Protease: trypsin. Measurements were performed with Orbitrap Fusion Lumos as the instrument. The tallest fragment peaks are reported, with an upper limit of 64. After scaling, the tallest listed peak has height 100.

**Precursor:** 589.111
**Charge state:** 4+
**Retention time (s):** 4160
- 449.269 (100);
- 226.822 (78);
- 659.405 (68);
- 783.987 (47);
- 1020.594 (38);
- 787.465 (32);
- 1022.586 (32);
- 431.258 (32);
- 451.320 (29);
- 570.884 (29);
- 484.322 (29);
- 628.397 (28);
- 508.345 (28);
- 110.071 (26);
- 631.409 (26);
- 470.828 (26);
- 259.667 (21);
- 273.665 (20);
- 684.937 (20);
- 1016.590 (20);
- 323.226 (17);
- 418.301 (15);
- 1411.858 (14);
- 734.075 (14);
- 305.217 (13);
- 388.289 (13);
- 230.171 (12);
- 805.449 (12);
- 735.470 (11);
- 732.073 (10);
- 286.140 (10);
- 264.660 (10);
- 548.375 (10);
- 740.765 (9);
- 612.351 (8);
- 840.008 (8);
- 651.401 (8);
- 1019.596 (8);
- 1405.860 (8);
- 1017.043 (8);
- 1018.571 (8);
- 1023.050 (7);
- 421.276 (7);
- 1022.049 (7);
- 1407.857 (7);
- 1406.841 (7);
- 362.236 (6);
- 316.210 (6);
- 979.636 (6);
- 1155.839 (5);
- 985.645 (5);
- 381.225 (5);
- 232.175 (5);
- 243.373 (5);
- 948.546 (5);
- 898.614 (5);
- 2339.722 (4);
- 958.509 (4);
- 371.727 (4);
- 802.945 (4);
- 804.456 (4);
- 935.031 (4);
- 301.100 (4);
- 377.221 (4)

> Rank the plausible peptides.
* (+304.21)-GSPIQPTLDSLK(+304.21)GK(+304.21) [confident]

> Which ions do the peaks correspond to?
451.320 (y1) | 508.345 (y2) | 470.828 (y3²⁺) | 570.884 (y5²⁺) | 628.397 (y6²⁺) | 684.937 (y7²⁺) | 735.470 (y8²⁺) | 783.987 (y9²⁺) | 362.236 (b1) | 449.269 (b2) | 659.405 (b4) | 787.465 (b5) | 431.258 (b2-H2O) | 421.276 (a2) | 631.409 (a4) | 305.217 (whole tag)